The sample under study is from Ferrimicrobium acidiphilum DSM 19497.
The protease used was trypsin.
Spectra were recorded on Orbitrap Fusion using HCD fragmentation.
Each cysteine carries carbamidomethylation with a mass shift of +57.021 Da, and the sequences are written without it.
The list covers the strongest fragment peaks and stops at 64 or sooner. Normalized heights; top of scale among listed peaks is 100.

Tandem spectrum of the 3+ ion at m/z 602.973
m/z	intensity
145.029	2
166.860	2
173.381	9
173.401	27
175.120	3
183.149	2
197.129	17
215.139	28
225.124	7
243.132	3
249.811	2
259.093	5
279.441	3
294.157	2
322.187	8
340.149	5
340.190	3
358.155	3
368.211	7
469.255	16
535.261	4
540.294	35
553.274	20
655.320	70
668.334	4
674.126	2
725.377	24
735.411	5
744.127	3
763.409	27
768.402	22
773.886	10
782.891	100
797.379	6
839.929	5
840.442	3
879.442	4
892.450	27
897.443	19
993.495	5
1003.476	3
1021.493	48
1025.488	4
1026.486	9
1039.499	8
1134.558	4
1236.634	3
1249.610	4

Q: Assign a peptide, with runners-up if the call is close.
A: {"EIDGRPIEELDAFFR": "very high"}

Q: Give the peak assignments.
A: y1 = 175.120, a2 = 215.139, b2-H2O = 225.124, b2 = 243.132, EE internal = 259.093, y2 = 322.187, b3-H2O = 340.149, b3 = 358.155, y3 = 469.255, y4 = 540.294, b5-H2O = 553.274, y5 = 655.320, b6 = 668.334, y12(2+) = 725.377, b7-H2O = 763.409, y6 = 768.402, y13-H2O(2+) = 773.886, y13(2+) = 782.891, y7-H2O = 879.442, b8-H2O = 892.450, y7 = 897.443, b9-H2O = 1021.493, y8 = 1026.486, b9 = 1039.499, y10 = 1236.634, b11-H2O = 1249.610

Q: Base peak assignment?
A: m/z 782.891, ion y13(2+), the last 13 residues (DGRPIEELDAFFR), charge 2+.

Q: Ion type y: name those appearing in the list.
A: y1, y2, y3, y4, y5, y6, y7, y8, y10, y12 and y13.

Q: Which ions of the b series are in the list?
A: b2, b3, b6 and b9.

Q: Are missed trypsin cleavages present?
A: No missed cleavages.